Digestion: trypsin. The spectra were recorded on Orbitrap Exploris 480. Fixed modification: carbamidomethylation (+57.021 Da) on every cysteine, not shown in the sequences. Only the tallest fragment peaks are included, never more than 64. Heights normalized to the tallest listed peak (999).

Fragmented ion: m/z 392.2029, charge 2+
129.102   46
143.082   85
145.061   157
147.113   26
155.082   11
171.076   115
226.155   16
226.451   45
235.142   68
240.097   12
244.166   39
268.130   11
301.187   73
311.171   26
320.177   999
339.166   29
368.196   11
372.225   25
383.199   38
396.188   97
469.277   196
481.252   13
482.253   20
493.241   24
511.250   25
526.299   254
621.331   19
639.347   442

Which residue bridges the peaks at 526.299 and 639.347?
Here the gap is 113.048, a match for proline (P) with oxidation with its residue mass of 113.048.

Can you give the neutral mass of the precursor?
(m/z − 1.00728) × 2 = 782.391 Da.

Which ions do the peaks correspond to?
y7++	320.177
y7	639.347
y6	526.299
y5	469.277
b2	145.061
int(P[+15.9949]G)	171.076
int(P[+15.9949]GPAG)	396.188
int(P[+15.9949]G-CO)	143.082
y3	301.187
y5++	235.142
y1-H2O	129.102
y2	244.166
prec-H2O++	383.199
int(P[+15.9949]GPA)	339.166
y1	147.113
y4	372.225
int(P[+15.9949]GPAGP)	493.241
y2-H2O	226.155
b3-H2O	240.097
int(GP)	155.082
int(P[+15.9949]GP)	268.130

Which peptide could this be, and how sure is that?
GSP[+15.9949]GPAGPK
ID confidence: probable, 90%

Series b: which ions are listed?
b2.

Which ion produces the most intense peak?
m/z 320.177 corresponds to y7++, i.e. the last 7 residues (PGPAGPK), charge 2+.